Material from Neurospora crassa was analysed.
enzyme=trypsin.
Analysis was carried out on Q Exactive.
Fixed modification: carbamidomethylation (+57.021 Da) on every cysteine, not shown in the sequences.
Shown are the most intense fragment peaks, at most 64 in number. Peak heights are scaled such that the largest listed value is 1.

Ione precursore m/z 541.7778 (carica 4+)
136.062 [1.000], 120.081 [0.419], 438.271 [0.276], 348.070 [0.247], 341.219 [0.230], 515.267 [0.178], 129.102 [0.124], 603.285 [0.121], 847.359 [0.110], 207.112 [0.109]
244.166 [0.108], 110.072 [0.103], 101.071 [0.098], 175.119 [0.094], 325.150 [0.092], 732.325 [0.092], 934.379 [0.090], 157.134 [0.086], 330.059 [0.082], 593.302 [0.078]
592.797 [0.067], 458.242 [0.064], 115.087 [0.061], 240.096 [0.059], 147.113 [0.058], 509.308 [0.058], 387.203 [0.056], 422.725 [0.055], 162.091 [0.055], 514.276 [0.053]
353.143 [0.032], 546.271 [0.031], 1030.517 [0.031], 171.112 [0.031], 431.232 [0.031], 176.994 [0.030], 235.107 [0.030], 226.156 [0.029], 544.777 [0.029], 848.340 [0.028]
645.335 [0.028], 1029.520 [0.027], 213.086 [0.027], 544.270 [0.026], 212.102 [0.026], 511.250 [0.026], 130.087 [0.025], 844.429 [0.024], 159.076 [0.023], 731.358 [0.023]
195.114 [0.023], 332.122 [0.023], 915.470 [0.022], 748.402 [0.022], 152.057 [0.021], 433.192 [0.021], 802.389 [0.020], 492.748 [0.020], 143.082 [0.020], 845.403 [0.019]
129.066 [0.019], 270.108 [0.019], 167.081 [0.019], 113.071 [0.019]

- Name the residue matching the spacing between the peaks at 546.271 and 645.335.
  The gap equals 99.064 and corresponds to valine (V), which has a residue mass of 99.068.

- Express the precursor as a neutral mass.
  Take the m/z, subtract 1.00728, multiply what remains by 4, and you get 2163.082 Da.

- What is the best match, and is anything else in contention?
  IASHHVQAANPDGTQQAPPPK (99%)

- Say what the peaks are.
  y1 +K at 147.113, y2 +P at 244.166, y3 +P at 341.219, y3 2+ at 171.112, y4 +P at 438.271, y5 +A at 509.308, b5 at 546.271, b6 +V at 645.335, b7 2+ +Q at 387.203, b8 +A at 844.429, b8 2+ at 422.725, b9 +A at 915.470, b9 2+ at 458.242, b10 +N at 1029.520, b10 2+ at 515.267, y1-H2O at 129.102, y1-NH3 at 130.087, y2-H2O at 226.156, y7-NH3 at 748.402, y10-NH3 2+ at 511.250, a2 at 157.134, int PDG at 270.108, int ASHH at 433.192, immonium Q at 101.071, immonium H at 110.072, b10 iso1 at 1030.517

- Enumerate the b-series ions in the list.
  b5, b6, b7, b8, b9 and b10.

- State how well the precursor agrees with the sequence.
  Calculated m/z 541.7778 implies an error of 0.0 ppm.

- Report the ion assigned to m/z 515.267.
  m/z 515.267 is identified as b10 2+, representing the first 10 residues (IASHHVQAAN), charge 2+.

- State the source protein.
  BCAS2 family protein (NCU01167, Q1K864), residues 67 to 87.